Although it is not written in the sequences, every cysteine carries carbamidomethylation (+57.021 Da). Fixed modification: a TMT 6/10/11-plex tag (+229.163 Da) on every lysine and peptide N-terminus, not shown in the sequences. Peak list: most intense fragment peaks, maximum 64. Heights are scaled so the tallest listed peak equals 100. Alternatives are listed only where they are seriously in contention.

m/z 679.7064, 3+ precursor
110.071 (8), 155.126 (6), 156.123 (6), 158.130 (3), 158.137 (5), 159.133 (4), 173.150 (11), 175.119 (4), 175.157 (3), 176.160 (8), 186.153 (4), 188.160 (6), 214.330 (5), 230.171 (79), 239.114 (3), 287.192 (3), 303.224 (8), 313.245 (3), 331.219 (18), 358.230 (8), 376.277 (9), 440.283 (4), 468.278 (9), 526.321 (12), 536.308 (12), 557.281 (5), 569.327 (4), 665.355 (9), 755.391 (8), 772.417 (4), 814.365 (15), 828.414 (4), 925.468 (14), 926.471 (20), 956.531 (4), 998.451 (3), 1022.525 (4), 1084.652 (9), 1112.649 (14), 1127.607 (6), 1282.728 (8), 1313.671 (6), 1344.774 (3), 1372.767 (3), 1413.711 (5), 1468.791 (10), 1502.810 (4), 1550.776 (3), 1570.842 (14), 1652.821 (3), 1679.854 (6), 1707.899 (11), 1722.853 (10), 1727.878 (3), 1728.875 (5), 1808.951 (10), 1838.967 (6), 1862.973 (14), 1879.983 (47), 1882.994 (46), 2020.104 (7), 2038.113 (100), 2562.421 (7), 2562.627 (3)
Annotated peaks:
376.28,y1+ +K
536.31,y2+ +C
665.36,y3+ +E
828.41,y4+ +Y
925.47,y5+ +P
1282.73,y6+ +K
1468.79,y8+ +GE
331.22,b1+ +T
468.28,b2+ +H
569.33,b3+ +T
755.39,b5+ +GE
1112.65,b6+ +K
1372.77,b8+ +PY
303.22,a1+
440.28,a2+
1084.65,a6+
1344.77,a8+
110.07,H immonium
230.17,whole tag
Peptide: THTGEKPYECK
How sure: very strong
Competing matches: none
Modified residues: only the fixed ones; Calculated monoisotopic mass: 2036.0969 Da; Precursor error: +0.2 ppm; Matched intensity: 33%; Backbone bonds with an ion: 9 of 10; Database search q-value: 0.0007; Residues the ladder does not order: G4-E5

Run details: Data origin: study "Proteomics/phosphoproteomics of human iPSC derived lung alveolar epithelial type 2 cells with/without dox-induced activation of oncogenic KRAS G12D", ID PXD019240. This one is from Homo sapiens. Sample conditions: strain: iPSC line with NKX2-1 GFP and SFTPC tdTomato reporters; material: iPSC-derived alveolar epithelial type 2 cells; genotype: doxycycline-inducible KRAS G12D in AAVS1; extract: whole proteome; tmt mix: doxycycline vs vehicle. For digestion, trypsin was used. Mass spectrometer used: Q Exactive HF-X. The software merged each recognised isotope cluster into one peak at charge 1.